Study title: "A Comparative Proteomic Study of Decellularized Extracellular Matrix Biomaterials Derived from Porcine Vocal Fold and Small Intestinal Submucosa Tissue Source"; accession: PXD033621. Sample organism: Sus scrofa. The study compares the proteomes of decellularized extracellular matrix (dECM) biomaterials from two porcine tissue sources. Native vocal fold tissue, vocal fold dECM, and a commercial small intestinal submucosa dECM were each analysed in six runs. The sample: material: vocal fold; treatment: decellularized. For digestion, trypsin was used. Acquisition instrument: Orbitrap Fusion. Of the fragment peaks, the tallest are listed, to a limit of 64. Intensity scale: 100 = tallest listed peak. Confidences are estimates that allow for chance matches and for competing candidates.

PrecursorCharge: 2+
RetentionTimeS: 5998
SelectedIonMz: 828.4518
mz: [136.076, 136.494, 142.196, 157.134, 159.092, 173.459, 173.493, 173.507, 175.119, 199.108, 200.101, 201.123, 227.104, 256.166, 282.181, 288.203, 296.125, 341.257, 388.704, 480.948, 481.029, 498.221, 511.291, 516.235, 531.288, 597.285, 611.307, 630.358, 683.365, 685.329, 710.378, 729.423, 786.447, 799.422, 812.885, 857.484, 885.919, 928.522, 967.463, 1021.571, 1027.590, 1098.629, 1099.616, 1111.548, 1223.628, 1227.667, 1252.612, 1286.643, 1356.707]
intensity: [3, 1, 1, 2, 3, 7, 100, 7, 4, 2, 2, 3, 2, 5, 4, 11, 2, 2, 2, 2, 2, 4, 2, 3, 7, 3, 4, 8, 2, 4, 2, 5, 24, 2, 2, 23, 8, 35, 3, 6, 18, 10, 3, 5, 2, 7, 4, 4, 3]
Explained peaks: y1 +R at 175.119; y2 +L at 288.203; y5 +GGE at 531.288; y6 +V at 630.358; y7 +V at 729.423; y8 +G at 786.447; y9 +A at 857.484; y10 +A at 928.522; y11 +V at 1027.590; y12 +A at 1098.629; y13 +E at 1227.667; y14 +E at 1356.707; b2 +LS at 201.123; b8 at 799.422; b3-H2O at 282.181; b6-H2O at 611.307; b7-H2O at 710.378; AAG internal at 200.101; GVV internal at 256.166
Proposed peptide: LSVEEAVAAGVVGGELR
Match confidence: 0.99
Formula: C71H122N20O25
Intensity explained: 47%
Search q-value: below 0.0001
Stretches of unproven order: L1-S2, G13-E15